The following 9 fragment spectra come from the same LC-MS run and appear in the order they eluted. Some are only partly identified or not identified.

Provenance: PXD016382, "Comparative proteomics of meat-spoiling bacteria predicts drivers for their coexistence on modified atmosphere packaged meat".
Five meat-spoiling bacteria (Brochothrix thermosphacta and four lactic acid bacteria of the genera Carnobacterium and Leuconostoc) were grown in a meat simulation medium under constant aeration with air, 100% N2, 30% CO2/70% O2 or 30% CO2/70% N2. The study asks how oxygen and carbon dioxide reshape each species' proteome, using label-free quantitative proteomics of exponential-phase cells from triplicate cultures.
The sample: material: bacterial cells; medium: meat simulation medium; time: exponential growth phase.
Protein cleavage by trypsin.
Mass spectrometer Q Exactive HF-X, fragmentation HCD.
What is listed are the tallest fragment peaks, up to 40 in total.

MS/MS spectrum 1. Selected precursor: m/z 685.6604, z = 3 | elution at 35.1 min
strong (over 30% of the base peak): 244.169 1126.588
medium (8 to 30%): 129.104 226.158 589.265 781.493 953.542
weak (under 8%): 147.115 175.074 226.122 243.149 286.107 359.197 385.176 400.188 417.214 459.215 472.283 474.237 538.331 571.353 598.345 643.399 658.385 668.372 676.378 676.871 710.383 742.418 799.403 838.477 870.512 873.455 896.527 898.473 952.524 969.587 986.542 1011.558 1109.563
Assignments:
* 643.399 = y5
* 873.455 = y7 +N[Deamidated]D
* 986.542 = y8 +L
Peptide candidates:
* SHETNNQEELN[Deamidated]DQLQVR (about even, 45%)
Precursor neutral mass: 2053.959 Da

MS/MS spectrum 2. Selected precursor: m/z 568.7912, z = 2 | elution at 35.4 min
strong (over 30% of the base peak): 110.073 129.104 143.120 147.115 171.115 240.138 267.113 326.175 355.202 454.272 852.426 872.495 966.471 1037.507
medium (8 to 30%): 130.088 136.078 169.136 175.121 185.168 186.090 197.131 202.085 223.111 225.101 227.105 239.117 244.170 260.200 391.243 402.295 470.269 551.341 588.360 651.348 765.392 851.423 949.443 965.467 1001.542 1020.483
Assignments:
* 147.115 = y1 +K
* 260.200 = y2 +L
* 391.243 = y3 +M
* 851.423 = y7
* 965.467 = y8 +N
* 171.115 = b2 +VA
* 129.104 = y1-H2O
* 130.088 = y1-NH3
* 143.120 = a2
* 852.426 = y7 iso1
* 966.471 = y8 iso1
Peptide candidates:
* VANSNMQMLK with an M+1 precursor (almost certain, 99%)
Mods: none; Molecular formula: C46H82N14O15S2; Matched intensity: 37%; Precursor neutral mass: 1135.568 Da (M+1 peak)

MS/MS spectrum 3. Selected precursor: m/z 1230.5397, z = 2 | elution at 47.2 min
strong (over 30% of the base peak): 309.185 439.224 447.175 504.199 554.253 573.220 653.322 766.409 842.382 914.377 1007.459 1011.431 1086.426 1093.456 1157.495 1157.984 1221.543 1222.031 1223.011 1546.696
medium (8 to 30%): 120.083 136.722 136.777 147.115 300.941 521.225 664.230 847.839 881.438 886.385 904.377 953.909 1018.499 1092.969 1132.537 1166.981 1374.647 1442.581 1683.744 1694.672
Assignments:
* 147.115 = y1 +K
* 439.224 = y3 +YE
* 554.253 = y4 +D
* 653.322 = y5 +V
* 766.409 = y6 +L
* 881.438 = y7 +D
* 1018.499 = y8 +H
* 1132.537 = y9 +N
* 1374.647 = y11 +NQ
* 1546.696 = y13 +GD
* 1683.744 = y14 +H
* 842.382 = y14 2+
* 1007.459 = y17 2+ +GC[Carbamidomethyl]I
* 447.175 = b4
* 504.199 = b5 +G
* 664.230 = b6 +C[Carbamidomethyl]
* 914.377 = b8 +IH
* 1086.426 = b10 +GD
* 1442.581 = b13 +NQN
* 1694.672 = b15 +HD
* 847.839 = b15 2+
* 904.377 = b16 2+ +L
* 953.909 = b17 2+ +V
* 1011.431 = b18 2+ +D
* 1092.969 = b19 2+ +Y
* 886.385 = a8
* 1222.031 = parent-NH3 2+
* 120.083 = imm(F)
Peptide candidates:
* C[Pyro-carbamidomethyl]GFVGC[Carbamidomethyl]IHGDNQNHDLVDYEK (more likely than not, 70%)
Precursor neutral mass: 2459.065 Da

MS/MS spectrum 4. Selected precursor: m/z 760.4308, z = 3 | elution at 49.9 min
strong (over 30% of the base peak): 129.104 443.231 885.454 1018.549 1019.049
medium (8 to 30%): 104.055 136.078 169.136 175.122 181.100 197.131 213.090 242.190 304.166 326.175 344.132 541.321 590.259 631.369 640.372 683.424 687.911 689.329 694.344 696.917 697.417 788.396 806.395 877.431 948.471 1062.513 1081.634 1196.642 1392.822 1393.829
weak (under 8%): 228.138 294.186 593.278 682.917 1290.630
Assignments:
* 175.122 = y1 +R
* 304.166 = y2 +E
* 590.259 = y5 +GND
* 689.329 = y6 +V
* 788.396 = y7 +V
* 885.454 = y8 +P
* 443.231 = y8 2+
* 1196.642 = y11 +PTL
* 1018.549 = y19 2+
* 242.190 = b2 +IK
* 683.424 = b6
* 1081.634 = b10
* 541.321 = b10 2+
* 640.372 = b12 2+ +PT
* 1392.822 = b13 +L
* 696.917 = b13 2+
* 631.369 = b12-H2O 2+
* 687.911 = b13-H2O 2+
* 169.136 = int. PV-CO
* 197.131 = int. PV
* 104.055 = imm(M)
* 697.417 = b13 2+ iso1
* 1019.049 = y19 2+ iso1
* 1393.829 = b13 iso1
Peptide candidates:
* IKGIDRPGLMPTLPVVGNDER with an M+2 precursor (almost certain, 99%)
Mods: none; Molecular formula: C99H169N29O30S; Matched intensity: 67%; Precursor neutral mass: 2278.271 Da (M+2 peak)

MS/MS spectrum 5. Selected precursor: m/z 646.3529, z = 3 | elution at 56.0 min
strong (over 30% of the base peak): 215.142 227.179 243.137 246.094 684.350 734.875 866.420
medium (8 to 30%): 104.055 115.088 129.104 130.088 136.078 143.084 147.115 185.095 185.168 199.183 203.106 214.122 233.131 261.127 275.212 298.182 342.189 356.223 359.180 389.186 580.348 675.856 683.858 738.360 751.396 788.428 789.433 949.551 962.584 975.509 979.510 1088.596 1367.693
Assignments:
* 147.115 = y1 +K
* 275.212 = y2 +K
* 751.396 = y6
* 866.420 = y7 +N[Deamidated]
* 979.510 = y8 +I
* 1367.693 = y11 +PYQ
* 684.350 = y11 2+
* 734.875 = y12 2+ +T
* 243.137 = b2 +IE
* 356.223 = b3 +L
* 129.104 = y1-H2O
* 130.088 = y1-NH3
* 215.142 = a2
* 199.183 = int. LL-CO
* 227.179 = int. LL
* 233.131 = int. PY-CO
* 261.127 = int. PY
* 389.186 = int. PYQ
* 104.055 = imm(M)
* 136.078 = imm(Y)
Peptide candidates:
* IELLTPYQIN[Deamidated]MDMVKK (almost certain, 99%)
Mods: deamidation on N10; Molecular formula: C87H145N19O26S2; Precursor error: +16.5 ppm; Matched intensity: 64%; Precursor neutral mass: 1936.037 Da

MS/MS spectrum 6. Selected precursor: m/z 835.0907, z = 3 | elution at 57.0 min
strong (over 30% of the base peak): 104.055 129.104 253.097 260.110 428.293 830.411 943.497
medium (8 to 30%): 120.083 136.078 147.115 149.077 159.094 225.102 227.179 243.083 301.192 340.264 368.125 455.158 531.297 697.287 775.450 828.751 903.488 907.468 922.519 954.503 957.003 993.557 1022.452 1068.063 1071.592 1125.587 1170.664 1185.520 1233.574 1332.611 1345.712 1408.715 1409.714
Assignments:
* 531.297 = y4
* 830.411 = y7 +PSD
* 943.497 = y8 +L
* 1071.592 = y9 +K
* 1170.664 = y10 +V
* 903.488 = y15 2+
* 1068.063 = y18 2+ +SLE
* 1125.587 = y19 2+ +D
* 253.097 = b2 +DH
* 368.125 = b3 +D
* 455.158 = b4 +S
* 697.287 = b6 +LE
* 1022.452 = b9 +PVE
* 1185.520 = b10 +Y
* 225.102 = a2
* 828.751 = parent-H2O 3+
* 120.083 = imm(F)
* 136.078 = imm(Y)
Peptide candidates:
* DHDSLEPVEYFVKLPSDINER with an M+1 precursor (almost certain, 99%)
Mods: none; Molecular formula: C111H168N28O38; Matched intensity: 48%; Precursor neutral mass: 2502.250 Da (M+1 peak)

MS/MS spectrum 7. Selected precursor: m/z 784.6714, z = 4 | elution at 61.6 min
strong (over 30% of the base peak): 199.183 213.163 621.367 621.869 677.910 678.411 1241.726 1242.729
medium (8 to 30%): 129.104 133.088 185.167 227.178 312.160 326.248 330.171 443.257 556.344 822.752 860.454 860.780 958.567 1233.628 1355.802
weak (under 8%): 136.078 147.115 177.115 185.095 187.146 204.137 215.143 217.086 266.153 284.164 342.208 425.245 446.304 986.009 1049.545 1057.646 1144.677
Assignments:
* 147.115 = y1 +K
* 1049.545 = y18 2+
* 1233.628 = y22 2+
* 822.752 = y22 3+
* 860.454 = y23 3+ +L
* 227.178 = b2 +II
* 342.208 = b3 +D
* 443.257 = b4 +T
* 556.344 = b5 +L
* 129.104 = y1-H2O
* 425.245 = b4-H2O
* 199.183 = a2
* 136.078 = imm(Y)
Peptide candidates:
* IIDTLLPDGVQIDAEKDMSEYIEASIKK with an M+1 precursor (about even, 60%)
Precursor neutral mass: 3134.656 Da (M+1 peak)

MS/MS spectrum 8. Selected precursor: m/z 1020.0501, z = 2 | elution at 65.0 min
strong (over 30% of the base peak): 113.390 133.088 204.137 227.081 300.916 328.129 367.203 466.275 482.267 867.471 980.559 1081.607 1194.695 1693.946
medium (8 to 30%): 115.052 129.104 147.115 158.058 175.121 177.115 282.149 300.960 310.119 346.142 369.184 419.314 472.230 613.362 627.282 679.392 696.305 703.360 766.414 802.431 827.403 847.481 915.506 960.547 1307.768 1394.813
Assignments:
* 147.115 = y1 +K
* 204.137 = y2 +G
* 367.203 = y3 +Y
* 466.275 = y4 +V
* 679.392 = y6 +NV
* 766.414 = y7 +S
* 867.471 = y8 +T
* 980.559 = y9 +I
* 1081.607 = y10 +T
* 1194.695 = y11 +L
* 1307.768 = y12 +L
* 1394.813 = y13 +S
* 1693.946 = y16 +PTT
* 847.481 = y16 2+
* 158.058 = b1 +[Carbamyl]-N
* 346.142 = b3 +ST
* 129.104 = y1-H2O
* 482.267 = y9-NH3 2+
* 227.081 = b2-H2O
* 328.129 = b3-H2O
* 627.282 = b6-H2O
* 827.403 = b8-H2O
* 613.362 = int. PTTSLL
Peptide candidates:
* [Carbamyl]-NSTPTTSLLTITSNVVYGK (highly likely, 90%)
Mods: carbamylation on the N-terminus; Molecular formula: C88H147N23O32; Precursor error: +13.4 ppm; Matched intensity: 71%; Precursor neutral mass: 2038.086 Da

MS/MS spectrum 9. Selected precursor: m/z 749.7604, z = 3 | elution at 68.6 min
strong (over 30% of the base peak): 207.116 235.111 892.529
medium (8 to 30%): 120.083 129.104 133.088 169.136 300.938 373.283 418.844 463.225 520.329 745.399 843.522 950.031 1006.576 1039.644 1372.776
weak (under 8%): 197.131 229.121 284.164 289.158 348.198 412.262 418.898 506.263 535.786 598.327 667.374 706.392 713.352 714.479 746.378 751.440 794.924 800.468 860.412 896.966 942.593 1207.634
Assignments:
* 373.283 = y3 +LLK
* 714.479 = y6 +LVE
* 843.522 = y7 +E
* 942.593 = y8 +V
* 1039.644 = y9 +P
* 520.329 = y9 2+
* 1372.776 = y12 +GEF
* 800.468 = y14 2+ +VK
* 892.529 = y16 2+ +PS
* 950.031 = y17 2+ +D
* 1006.576 = y18 2+ +L
* 235.111 = b2 +SF
* 348.198 = b3 +L
* 463.225 = b4 +D
* 746.378 = b7 +PSV
* 129.104 = y1-H2O
* 207.116 = a2
* 169.136 = int. PV-CO
* 197.131 = int. PV
* 229.121 = int. LD
* 284.164 = int. PSV
* 598.327 = int. PSVKGE
* 667.374 = int. PVELVE
* 120.083 = imm(F)
Peptide candidates:
* SFLDPSVKGEFPVELVELLK with an M+1 precursor (almost certain, 99%)
Mods: none; Molecular formula: C106H168N22O31; Matched intensity: 76%; Precursor neutral mass: 2246.259 Da (M+1 peak)